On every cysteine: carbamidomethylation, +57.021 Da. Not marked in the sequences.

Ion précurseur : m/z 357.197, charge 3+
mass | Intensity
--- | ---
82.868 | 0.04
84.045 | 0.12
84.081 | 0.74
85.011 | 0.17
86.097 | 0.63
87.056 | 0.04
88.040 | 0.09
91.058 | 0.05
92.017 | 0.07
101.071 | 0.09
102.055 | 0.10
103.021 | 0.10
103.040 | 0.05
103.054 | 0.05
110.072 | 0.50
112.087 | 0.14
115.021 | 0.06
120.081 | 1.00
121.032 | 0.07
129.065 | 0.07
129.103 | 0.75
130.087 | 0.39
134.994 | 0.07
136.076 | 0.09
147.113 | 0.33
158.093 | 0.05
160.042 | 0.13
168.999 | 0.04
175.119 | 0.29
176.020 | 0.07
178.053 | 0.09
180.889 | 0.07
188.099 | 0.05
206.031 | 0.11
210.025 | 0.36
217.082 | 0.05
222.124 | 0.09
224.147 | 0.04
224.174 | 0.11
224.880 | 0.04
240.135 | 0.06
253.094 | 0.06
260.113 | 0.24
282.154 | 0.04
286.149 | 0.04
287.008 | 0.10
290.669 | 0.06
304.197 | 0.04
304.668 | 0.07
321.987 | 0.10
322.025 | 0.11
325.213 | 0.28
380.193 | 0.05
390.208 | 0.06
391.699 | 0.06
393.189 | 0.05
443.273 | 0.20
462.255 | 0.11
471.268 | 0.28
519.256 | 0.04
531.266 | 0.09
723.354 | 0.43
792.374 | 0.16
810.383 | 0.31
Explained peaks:
m/z 147.113: y1
m/z 462.255: y4
m/z 471.268: b4
m/z 304.668: b5 2+
m/z 723.354: b6
m/z 810.383: b7
m/z 129.103: y1-H2O
m/z 130.087: y1-NH3
m/z 792.374: b7-H2O
m/z 443.273: a4
m/z 84.081: imm K-NH3
m/z 86.097: imm L/I
m/z 87.056: imm N
m/z 88.040: imm D
m/z 110.072: imm H
m/z 112.087: imm R-NH3
Rank 1: RSNIHDSIK
Estimated probability: 99%
Share of listed intensity explained: 50%; Bond coverage: 5 of 8; From protein: Nuclear segregation protein BFR1 (BFR1, P38934); Residues: 75-83; Neutral mass: 1068.569 Da; Order not fixed by the main ion series: R1-I4

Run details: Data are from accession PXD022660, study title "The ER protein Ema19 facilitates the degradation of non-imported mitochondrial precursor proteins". Species in the dataset: Chlamydomonas reinhardtii and Saccharomyces cerevisiae. Recorded for this sample: material: cell lysate; medium: full medium with 2% glucose; extract: GFP-Trap co-immunoprecipitation, on-bead tryptic digest. The digesting enzyme was trypsin. Instrument | Q Exactive HF. Note that fragments of known charge are reported as if singly charged.